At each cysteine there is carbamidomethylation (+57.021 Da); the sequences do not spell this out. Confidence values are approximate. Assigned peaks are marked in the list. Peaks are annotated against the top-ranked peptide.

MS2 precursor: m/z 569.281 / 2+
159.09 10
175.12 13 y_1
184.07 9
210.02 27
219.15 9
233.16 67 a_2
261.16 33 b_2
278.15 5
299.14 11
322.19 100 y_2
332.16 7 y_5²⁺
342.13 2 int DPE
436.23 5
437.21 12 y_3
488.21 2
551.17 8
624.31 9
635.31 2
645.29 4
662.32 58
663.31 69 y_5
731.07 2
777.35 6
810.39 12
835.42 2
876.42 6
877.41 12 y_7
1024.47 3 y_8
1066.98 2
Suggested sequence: LFVDPEN[Deamidated]FR - high, 98%
Elemental formula: C53H76N12O16; Calculated mass: 1136.5502 Da; Backbone bonds with an ion: 6 of 8; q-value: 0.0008; Observed mass: 1136.547 Da

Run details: Sample organism: Salmo salar. Cleaved with trypsin. The experiment used Q Exactive as its mass spectrometer.